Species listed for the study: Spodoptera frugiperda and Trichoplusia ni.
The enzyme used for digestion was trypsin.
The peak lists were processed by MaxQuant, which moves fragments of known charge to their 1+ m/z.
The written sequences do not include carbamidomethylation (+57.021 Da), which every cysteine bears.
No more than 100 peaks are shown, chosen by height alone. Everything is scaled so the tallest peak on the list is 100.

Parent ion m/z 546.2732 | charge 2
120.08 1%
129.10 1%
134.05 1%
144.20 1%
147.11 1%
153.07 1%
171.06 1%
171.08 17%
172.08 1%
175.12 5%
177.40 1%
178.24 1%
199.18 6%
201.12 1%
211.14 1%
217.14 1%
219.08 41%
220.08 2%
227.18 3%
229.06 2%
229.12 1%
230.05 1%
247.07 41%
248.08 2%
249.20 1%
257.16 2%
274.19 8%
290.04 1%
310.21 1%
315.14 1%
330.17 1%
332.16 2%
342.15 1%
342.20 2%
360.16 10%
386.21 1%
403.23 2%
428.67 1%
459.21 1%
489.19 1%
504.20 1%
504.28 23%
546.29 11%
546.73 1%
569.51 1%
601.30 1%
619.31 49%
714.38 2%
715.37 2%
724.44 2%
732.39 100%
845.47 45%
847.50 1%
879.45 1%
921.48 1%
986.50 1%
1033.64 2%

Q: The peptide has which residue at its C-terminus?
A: R = arginine.

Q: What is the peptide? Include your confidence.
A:
* DMILDTEVR 99%

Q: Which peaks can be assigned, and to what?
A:
* 175.12 = y1
* 274.19 = y2
* 403.23 = y3
* 504.28 = y4
* 619.31 = y5
* 732.39 = y6
* 845.47 = y7
* 247.07 = b2
* 360.16 = b3
* 257.16 = y2-NH3
* 601.30 = y5-H2O
* 714.38 = y6-H2O
* 715.37 = y6-NH3
* 229.06 = b2-H2O
* 219.08 = a2
* 332.16 = a3
* 199.18 = IL-CO internal
* 201.12 = LD-CO internal
* 227.18 = IL internal
* 229.12 = LD internal
* 330.17 = LDT internal
* 342.20 = ILD internal
* 459.21 = LDTE internal
* 220.08 = a2 13C
* 248.08 = b2 13C